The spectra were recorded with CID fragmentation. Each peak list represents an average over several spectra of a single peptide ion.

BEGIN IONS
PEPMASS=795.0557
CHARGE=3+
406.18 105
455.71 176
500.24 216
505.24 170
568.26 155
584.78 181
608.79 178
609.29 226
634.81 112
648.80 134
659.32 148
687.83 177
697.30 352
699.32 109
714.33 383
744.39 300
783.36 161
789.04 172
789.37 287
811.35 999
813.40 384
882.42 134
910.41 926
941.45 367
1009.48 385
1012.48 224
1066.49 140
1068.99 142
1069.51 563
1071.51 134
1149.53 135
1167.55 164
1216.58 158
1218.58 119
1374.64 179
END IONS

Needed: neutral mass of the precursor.
The calculation (m/z − 1.00728) × 3 returns 2382.145 Da.

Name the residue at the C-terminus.
K, that is, lysine.

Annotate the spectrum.
500.24 is y4+ | 714.33 is y6+ +DV | 813.40 is y7+ +V | 941.45 is y8+ +Q | 1012.48 is y9+ +A | 1069.51 is y10+ +G | 1216.58 is y11+ +F | 608.79 is y11++ | 659.32 is y12++ +T | 1374.64 is y13+ +G | 687.83 is y13++ | 568.26 is b5+ | 697.30 is b6+ +E | 811.35 is b7+ +N | 406.18 is b7++ | 910.41 is b8+ +V | 455.71 is b8++ | 1009.48 is b9+ +V | 505.24 is b9++ | 1066.49 is b10+ +G | 1167.55 is b11+ +T | 1149.53 is b11-H2O+ | 648.80 is b12-H2O++ | 783.36 is a7+ | 882.42 is a8+ | 789.04 is precursor-H2O+++ | 789.37 is precursor-NH3+++ | 609.29 is y11++ 13C

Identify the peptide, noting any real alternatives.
{"HETLSENVVGTFGAQVDVHDTK": 0.99}